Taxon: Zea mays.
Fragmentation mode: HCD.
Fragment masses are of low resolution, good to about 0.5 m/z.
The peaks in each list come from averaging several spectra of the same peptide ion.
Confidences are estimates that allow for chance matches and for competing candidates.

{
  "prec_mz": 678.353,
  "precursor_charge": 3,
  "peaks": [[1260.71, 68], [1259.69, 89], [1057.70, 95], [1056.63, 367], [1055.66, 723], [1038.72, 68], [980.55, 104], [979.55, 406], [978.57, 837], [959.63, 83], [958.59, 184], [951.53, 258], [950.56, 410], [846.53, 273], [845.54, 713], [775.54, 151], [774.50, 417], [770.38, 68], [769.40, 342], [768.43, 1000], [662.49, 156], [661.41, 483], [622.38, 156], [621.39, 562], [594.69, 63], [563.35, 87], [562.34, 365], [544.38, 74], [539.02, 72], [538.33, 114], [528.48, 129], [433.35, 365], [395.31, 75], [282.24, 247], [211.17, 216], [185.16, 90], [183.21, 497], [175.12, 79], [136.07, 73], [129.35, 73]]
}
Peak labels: 129.35 is a(1); 136.07 is Imm-Y; 175.12 is y(1); 433.35 is y(4); 528.48 is y(10)(2+); 538.33 is b(9)(2+); 544.38 is y(5)-18; 562.34 is y(5); 563.35 is y(5) iso1; 594.69 is b(10)(2+); 621.39 is b(5); 622.38 is b(5) iso1; 661.41 is y(6); 662.49 is y(6) iso1; 768.43 is b(6); 769.40 is b(6) iso1; 774.50 is y(7); 775.54 is y(7) iso1; 845.54 is y(8); 846.53 is y(8) iso1; 950.56 is a(8); 958.59 is y(9); 959.63 is y(9) iso1; 978.57 is b(8); 979.55 is b(8) iso1; 1038.72 is y(10)-17; 1055.66 is y(10); 1056.63 is y(10) iso1; 1259.69 is b(11); 1260.71 is b(11) iso1
Candidates: {"REYGDFPLPIALVENSGR": "very strong, 99%"}
Formula: C91H141N25O28